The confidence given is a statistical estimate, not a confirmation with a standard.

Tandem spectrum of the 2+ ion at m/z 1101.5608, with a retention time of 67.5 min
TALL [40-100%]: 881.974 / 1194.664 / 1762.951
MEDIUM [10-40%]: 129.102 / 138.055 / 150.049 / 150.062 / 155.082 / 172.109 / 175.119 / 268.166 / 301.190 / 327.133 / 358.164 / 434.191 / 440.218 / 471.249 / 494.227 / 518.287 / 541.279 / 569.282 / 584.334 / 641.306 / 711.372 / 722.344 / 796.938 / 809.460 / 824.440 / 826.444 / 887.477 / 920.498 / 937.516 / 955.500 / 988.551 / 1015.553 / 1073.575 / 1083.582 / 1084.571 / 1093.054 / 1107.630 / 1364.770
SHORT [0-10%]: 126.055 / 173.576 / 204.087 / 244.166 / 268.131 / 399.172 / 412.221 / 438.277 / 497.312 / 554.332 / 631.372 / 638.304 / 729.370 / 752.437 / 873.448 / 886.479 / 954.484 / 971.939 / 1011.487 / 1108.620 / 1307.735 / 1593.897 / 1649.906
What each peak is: y1-H2O (129.102), int. PG (155.082), y2 (244.166), int. PGL (268.166), y3 (301.190), b4 (327.133), int. PGPM(ox) (399.172), a5 (412.221), b5 (440.218), y5 (497.312), y6 (554.332), int. PGPM(ox)GL (569.282), y8 (752.437), y9 (809.460), y18-H2O²⁺ (824.440), y19-NH3²⁺ (873.448), y19²⁺ (881.974), y10-NH3 (920.498), y10 (937.516), y22²⁺ (1015.553), precursor-NH3²⁺ (1093.054), y12 (1107.630), y13 (1194.664), y14 (1307.735), y15 (1364.770), y19 (1762.951)
Likeliest peptide: GDPGLPGPM(ox)GLSGLQGPTGPVGPK, probability 75%; alternatively GDPGLP(ox)GPMGLSGLQGPTGPVGPK, probability 20%
The doubt is over which residue is modified.
From protein: Pulmonary surfactant-associated protein D (Sftpd, P50404)
Protein positions: 63-86
Species: Mus musculus
Measured neutral mass: 2201.107 Da

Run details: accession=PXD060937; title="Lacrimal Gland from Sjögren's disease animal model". The sample analysed here came from Mus musculus. Recorded for this sample: material: lacrimal gland; strain: NOR/LtJ (NOD-derived); health: Sjögren's disease model (dry eye); time: 38 weeks of age; extract: urea lysate, S-Trap tryptic digest. Protease used: trypsin. Precursors were fragmented using HCD; instrument: Orbitrap Fusion ETD.